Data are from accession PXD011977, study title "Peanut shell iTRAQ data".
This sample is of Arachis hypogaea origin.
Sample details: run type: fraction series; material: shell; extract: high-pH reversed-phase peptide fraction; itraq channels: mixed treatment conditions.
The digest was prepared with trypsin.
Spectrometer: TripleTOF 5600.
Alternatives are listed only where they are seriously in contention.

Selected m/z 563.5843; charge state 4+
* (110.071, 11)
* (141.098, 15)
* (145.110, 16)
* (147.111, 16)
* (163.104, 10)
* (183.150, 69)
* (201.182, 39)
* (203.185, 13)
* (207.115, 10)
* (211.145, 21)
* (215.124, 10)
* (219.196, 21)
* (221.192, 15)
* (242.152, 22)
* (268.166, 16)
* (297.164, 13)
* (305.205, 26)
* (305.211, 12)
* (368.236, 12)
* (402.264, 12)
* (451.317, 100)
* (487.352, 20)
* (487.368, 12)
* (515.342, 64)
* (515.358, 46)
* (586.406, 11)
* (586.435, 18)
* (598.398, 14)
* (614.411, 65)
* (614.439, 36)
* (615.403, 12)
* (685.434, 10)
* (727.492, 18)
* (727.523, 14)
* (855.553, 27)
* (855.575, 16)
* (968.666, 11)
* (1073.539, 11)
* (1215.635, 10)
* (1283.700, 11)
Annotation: int. PIG 268.166, cleaved tag 305.211, b1 402.264, y1 451.317, a2 487.352, b2 515.342, a3 586.435, y2 598.398, b3 614.411, b4 727.492, b5 855.553, y7 1073.539, y9 1283.700
Best hit: [iTRAQ8plex]-PLVIQLPIGSEDSFK[iTRAQ8plex] (confidence 0.99)
Modified residues: an iTRAQ 8-plex tag on the N-terminus and an iTRAQ 8-plex tag on K15; Chemical formula: C90[13C]14H171N23[15N]2O29; Theoretical neutral mass: 2250.3085 Da; Bond coverage: 9 of 14; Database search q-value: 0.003